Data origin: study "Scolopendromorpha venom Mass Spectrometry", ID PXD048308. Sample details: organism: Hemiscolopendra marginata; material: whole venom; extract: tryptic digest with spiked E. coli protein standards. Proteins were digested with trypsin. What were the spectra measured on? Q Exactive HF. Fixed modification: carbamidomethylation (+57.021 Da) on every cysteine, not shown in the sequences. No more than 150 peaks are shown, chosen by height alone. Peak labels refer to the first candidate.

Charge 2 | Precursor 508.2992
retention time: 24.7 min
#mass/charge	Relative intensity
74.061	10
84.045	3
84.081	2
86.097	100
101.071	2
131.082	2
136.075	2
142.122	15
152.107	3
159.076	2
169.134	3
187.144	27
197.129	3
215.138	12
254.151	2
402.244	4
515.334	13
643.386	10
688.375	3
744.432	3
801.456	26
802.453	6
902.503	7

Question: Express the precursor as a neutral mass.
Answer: In daltons, 1014.584, from (m/z − 1.00728) × 2.

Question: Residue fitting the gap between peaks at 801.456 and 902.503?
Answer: The spacing of 101.047 matches threonine (T), whose residue mass is 101.048.

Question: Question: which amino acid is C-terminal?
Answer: Leucine or isoleucine [L/I].

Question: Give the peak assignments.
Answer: 402.244 [y3 +NRL], 643.386 [y5 +QL], 744.432 [y6 +T], 801.456 [y7 +G], 902.503 [y8 +T], 215.138 [b2 +LT], 197.129 [b2-H2O], 254.151 [b3-H2O], 187.144 [a2], 131.082 [internal TG-CO], 159.076 [internal TG], 74.061 [imm. T], 84.045 [imm. Q-NH3], 86.097 [imm. L/I], 101.071 [imm. Q], 802.453 [y7+i]

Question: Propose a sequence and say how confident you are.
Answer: LTGTQLNRL
Confidence: 99%

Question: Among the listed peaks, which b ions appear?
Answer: b2.

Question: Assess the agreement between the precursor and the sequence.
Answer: That is an error of +1.6 ppm, since the calculated m/z is 508.2984.

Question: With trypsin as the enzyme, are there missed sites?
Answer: The count is 1, after R8.